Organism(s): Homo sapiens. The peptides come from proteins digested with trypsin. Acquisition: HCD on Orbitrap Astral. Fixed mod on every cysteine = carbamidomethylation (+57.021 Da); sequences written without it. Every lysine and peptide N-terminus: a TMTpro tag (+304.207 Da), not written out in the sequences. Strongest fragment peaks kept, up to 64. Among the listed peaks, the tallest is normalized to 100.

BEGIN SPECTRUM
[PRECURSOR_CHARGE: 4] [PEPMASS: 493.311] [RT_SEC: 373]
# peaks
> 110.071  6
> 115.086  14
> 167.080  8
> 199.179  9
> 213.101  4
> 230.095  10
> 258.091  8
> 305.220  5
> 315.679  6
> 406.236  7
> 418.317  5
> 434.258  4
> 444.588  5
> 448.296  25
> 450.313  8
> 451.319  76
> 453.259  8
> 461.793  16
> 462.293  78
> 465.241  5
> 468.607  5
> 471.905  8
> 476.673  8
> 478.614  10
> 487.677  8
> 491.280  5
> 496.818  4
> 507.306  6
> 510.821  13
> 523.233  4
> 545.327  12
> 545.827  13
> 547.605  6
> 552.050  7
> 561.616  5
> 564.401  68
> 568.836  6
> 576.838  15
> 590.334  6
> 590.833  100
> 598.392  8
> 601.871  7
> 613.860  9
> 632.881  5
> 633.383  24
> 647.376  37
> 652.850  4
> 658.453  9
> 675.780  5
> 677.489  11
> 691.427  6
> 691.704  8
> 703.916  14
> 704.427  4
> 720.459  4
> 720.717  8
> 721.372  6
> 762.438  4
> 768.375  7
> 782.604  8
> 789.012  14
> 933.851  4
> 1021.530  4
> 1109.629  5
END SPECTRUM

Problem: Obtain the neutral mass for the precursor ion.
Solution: The calculation (m/z − 1.00728) × 4 returns 1969.215 Da.

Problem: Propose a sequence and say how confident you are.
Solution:
1. EGKPCIIIK - confident

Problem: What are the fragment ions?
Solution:
230.095	int(PC-CO)
258.091	int(PC)
434.258	b1
451.319	y1
462.293	b3^2
491.280	b2
510.821	b4^2
564.401	y2
590.833	b5^2
647.376	b6^2
677.489	y3
703.916	b7^2

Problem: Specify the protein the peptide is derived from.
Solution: Sodium/potassium-transporting ATPase subunit beta-1 (ATP1B1, P05026), residues 171 to 179.

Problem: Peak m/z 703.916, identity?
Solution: At m/z 703.916 the ion is b7^2, which denotes the first 7 residues (EGKPCII), charge 2+.